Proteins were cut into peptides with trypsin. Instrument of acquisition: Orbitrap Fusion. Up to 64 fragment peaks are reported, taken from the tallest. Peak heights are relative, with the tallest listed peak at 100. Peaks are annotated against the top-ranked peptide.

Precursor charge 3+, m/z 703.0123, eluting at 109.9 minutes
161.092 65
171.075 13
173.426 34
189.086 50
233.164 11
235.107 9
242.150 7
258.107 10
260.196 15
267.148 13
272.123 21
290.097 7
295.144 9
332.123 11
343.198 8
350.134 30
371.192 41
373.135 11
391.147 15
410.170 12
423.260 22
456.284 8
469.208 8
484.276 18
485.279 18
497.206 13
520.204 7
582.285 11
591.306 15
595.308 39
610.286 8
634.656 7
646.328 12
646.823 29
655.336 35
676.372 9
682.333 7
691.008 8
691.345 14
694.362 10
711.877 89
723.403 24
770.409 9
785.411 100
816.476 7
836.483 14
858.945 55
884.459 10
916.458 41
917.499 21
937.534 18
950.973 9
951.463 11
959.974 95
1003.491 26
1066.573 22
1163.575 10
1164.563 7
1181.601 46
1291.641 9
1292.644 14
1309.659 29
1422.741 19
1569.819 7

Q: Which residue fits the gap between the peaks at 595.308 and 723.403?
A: The residue mass of lysine (K) is 128.095, which matches the gap of 128.095.

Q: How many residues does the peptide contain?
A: Number of residues: 18.

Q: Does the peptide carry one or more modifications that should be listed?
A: No, none.

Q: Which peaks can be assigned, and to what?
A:
260.196 → y(2)
423.260 → y(3)
595.308 → y(5)
723.403 → y(6)
836.483 → y(7)
937.534 → y(8)
1066.573 → y(9)
1181.601 → y(10)
591.306 → y(10)++
1309.659 → y(11)
655.336 → y(11)++
1422.741 → y(12)
711.877 → y(12)++
1569.819 → y(13)
785.411 → y(13)++
858.945 → y(14)++
916.458 → y(15)++
959.974 → y(16)++
1003.491 → y(17)++
189.086 → b(2)
391.147 → b(4)
1291.641 → y(11)-H2O
1292.644 → y(11)-NH3
646.328 → y(11)-H2O++
646.823 → y(11)-NH3++
950.973 → y(16)-H2O++
951.463 → y(16)-NH3++
171.075 → b(2)-H2O
258.107 → b(3)-H2O
373.135 → b(4)-H2O
520.204 → b(5)-H2O
161.092 → a(2)
242.150 → internal LQ
267.148 → internal FF-CO
290.097 → internal SSD
295.144 → internal FF
332.123 → internal SDF-H2O
350.134 → internal SDF
410.170 → internal DFF
497.206 → internal SDFF

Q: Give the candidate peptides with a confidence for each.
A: TSSDFFLQDETLKGDYLK - 99%

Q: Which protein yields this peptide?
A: Zinc-ribbon domain-containing protein (ABID13_002688, A0AA41FLN2, Enterocloster citroniae), residues 370 to 387.